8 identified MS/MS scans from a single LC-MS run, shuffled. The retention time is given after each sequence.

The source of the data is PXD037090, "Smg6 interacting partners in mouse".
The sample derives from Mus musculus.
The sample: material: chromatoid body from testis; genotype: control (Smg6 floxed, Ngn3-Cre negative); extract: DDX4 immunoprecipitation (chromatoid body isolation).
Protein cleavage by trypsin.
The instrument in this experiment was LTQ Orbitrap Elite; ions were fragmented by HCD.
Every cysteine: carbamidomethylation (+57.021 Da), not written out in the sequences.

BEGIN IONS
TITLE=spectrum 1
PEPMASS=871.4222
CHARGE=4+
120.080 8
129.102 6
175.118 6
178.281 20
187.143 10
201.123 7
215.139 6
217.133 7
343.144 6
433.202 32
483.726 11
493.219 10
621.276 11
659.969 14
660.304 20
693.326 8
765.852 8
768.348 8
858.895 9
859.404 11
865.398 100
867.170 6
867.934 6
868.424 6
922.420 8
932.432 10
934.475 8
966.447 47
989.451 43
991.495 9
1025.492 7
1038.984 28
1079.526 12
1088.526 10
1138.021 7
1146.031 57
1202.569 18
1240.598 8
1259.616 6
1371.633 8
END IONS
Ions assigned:
175.118 y1 +R
493.219 y4 +SAC
621.276 y5 +Q
768.348 y6 +F
865.398 y7 +P
433.202 y7^2+
966.447 y8 +T
483.726 y8^2+
1079.526 y9 +L
765.852 b13^2+
858.895 b14^2+ +W
932.432 b15^2+ +F
989.451 b16^2+ +N
659.969 b16^3+
1038.984 b17^2+ +V
1088.526 b18^2+ +V
1146.031 b19^2+ +D
1202.569 b20^2+ +L
343.144 b3-H2O
867.170 precursor-NH3^4+
187.143 internal LT-CO
201.123 internal TV
215.139 internal LT
120.080 immonium F
660.304 b16^3+ M+1
859.404 b14^2+ M+1
Candidate: CTVFALASRHEEEWFNVVDLLTPFQSACR (very high)
tR = 36.7 min

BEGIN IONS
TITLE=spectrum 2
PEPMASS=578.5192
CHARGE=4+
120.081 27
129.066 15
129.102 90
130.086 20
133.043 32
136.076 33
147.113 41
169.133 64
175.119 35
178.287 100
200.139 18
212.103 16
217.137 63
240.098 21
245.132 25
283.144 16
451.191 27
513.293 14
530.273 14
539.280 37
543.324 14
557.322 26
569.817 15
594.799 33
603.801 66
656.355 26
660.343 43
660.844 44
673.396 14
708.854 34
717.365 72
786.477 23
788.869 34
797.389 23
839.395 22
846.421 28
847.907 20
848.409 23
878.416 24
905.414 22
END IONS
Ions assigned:
147.113 y1 +K
539.280 y9^2+
603.801 y10^2+ +E
660.343 y11^2+ +L
717.365 y12^2+ +N
847.907 y14^2+ +TC
905.414 y15^2+ +D
245.132 b2 +LM
129.102 y1-H2O
130.086 y1-NH3
673.396 y6-NH3
530.273 y9-H2O^2+
594.799 y10-H2O^2+
708.854 y12-NH3^2+
788.869 y13-NH3^2+
839.395 y14-NH3^2+
217.137 a2
200.139 internal KA
133.043 immonium C(cam)
660.844 y11^2+ M+1
848.409 y14^2+ M+1
Candidate: LMEQDTCNLEEEERKASTK (very high)
tR = 13.6 min

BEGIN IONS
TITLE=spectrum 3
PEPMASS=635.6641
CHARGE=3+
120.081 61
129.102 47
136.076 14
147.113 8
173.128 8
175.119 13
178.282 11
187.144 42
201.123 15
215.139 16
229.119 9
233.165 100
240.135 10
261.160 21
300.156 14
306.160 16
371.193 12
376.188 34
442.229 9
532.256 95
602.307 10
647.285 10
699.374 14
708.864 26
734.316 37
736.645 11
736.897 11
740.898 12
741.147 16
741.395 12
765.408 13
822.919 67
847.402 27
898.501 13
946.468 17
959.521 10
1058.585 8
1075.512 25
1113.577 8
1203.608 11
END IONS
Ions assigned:
175.119 y1 +R
306.160 y2 +M
532.256 y4 +PE
647.285 y5 +D
734.316 y6 +S
847.402 y7 +L
946.468 y8 +V
1075.512 y9 +E
1203.608 y10 +K
602.307 y10^2+
708.864 y13^2+ +AAA
765.408 y14^2+ +I
822.919 y15^2+ +D
261.160 b2 +FI
376.188 b3 +D
959.521 b9
1058.585 b10 +V
233.165 a2
173.128 internal LS-CO
201.123 internal LS
229.119 internal ID
300.156 internal DIA
371.193 internal DIAA
120.081 immonium F
Candidate: FIDIAAAKEVLSDPEMR (very high)
tR = 25.8 min

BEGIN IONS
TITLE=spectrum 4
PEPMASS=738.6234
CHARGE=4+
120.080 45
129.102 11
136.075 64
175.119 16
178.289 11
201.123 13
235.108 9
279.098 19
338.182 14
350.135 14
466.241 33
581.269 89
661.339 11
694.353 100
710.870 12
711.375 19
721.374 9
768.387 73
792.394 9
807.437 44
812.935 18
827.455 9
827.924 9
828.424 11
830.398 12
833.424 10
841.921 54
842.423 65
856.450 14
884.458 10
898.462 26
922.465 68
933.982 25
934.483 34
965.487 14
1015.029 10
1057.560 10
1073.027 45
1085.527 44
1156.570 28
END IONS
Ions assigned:
175.119 y1 +R
338.182 y2 +Y
466.241 y3 +Q
581.269 y4 +D
694.353 y5 +L
807.437 y6 +I
922.465 y7 +D
1085.527 y8 +Y
1156.570 y9 +A
830.398 b7
1057.560 b9 +KV
661.339 b11^2+ +TY
710.870 b12^2+ +V
768.387 b13^2+ +D
841.921 b14^2+ +F
898.462 b15^2+ +L
933.982 b16^2+ +A
1073.027 b18^2+ +YD
201.123 internal VT
235.108 internal AY
279.098 internal YD
350.135 internal AYD
120.080 immonium F
136.075 immonium Y
711.375 b12^2+ M+1
842.423 b14^2+ M+1
934.483 b16^2+ M+1
Candidate: RPWFAGDKVTYVDFLAYDILDQYR (very high)
tR = 35.3 min

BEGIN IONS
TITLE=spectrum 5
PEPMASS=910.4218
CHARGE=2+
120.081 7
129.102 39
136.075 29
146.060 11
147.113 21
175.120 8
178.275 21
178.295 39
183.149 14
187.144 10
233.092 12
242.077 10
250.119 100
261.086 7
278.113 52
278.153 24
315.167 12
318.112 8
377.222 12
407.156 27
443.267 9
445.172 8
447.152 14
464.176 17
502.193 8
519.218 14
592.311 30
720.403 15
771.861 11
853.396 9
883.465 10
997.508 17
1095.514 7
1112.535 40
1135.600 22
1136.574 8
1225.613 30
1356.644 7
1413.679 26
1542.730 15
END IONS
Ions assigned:
147.113 y1 +K
278.153 y2 +M
377.222 y3 +V
592.311 y5 +SQ
720.403 y6 +K
883.465 y7 +Y
997.508 y8 +N
1112.535 y9 +D
1225.613 y10 +I
1356.644 y11 +M
1413.679 y12 +G
1542.730 y13 +E
853.396 y14^2+ +Y
278.113 b2 +NY
407.156 b3 +E
464.176 b4 +G
129.102 y1-H2O
1095.514 y9-NH3
261.086 b2-NH3
447.152 b4-NH3
250.119 a2
315.167 internal SQV
318.112 internal EGM
136.075 immonium Y
Candidate: NYEGMIDNYKSQVMK (very high)
tR = 19.9 min

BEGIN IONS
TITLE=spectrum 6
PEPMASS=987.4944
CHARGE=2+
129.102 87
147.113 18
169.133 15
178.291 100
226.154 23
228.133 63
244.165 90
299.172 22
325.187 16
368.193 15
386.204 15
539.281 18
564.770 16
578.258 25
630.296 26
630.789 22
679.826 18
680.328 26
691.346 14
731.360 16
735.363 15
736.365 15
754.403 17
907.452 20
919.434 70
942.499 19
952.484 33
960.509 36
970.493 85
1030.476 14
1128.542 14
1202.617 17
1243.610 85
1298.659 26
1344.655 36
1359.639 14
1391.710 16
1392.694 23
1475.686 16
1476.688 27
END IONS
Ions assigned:
147.113 y1 +K
578.258 y5
691.346 y6 +L
919.434 y8 +PM
1243.610 y11 +PVQ
1344.655 y12 +T
1475.686 y13 +M
228.133 b2 +VQ
299.172 b3 +A
386.204 b4 +S
129.102 y1-H2O
1030.476 y9-NH3
1128.542 y10-H2O
564.770 y10-H2O^2+
368.193 b4-H2O
325.187 internal PVQ
1476.688 y13 M+1
Candidate: VQASLMTPVQPMLAEACK (very high)
tR = 24.5 min

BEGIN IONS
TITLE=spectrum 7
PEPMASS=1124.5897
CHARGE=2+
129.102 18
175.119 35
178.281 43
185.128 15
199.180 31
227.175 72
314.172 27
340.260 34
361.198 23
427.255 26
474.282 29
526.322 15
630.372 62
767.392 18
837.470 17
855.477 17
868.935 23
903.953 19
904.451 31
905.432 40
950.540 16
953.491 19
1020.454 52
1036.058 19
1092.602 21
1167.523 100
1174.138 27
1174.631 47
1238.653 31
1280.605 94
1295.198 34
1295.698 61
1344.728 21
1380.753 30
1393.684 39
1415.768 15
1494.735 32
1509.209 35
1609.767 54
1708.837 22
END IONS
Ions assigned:
175.119 y1 +R
361.198 y2 +W
474.282 y3 +L
630.372 y5 +GV
905.432 y7 +CD
1020.454 y8 +D
1167.523 y9 +F
1280.605 y10 +L
1393.684 y11 +L
1494.735 y12 +T
1609.767 y13 +D
1708.837 y14 +V
227.175 b2 +LL
340.260 b3 +L
855.477 b8
837.470 b8-H2O
199.180 a2
185.128 internal LA
314.172 internal LAE
427.255 internal LLAE
Candidate: LLLAEVDTLLFDCDGVLWR (very high)
tR = 37.8 min

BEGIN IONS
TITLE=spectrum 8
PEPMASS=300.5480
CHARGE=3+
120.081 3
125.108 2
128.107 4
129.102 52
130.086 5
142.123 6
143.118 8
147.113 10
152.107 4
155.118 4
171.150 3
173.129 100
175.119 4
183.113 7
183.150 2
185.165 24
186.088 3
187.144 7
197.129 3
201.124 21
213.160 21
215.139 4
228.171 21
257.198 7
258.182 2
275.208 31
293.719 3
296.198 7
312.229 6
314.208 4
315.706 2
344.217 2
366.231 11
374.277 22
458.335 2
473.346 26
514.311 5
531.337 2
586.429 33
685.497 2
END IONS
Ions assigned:
147.113 y1 +K
275.208 y2 +K
374.277 y3 +V
473.346 y4 +V
586.429 y5 +I
293.719 y5^2+
685.497 y6 +V
215.139 b2 +LT
314.208 b3 +V
129.102 y1-H2O
130.086 y1-NH3
257.198 y2-H2O
258.182 y2-NH3
197.129 b2-H2O
296.198 b3-H2O
187.144 a2
312.229 internal VIV
Candidate: LTVIVVKK (very high)
tR = 11.3 min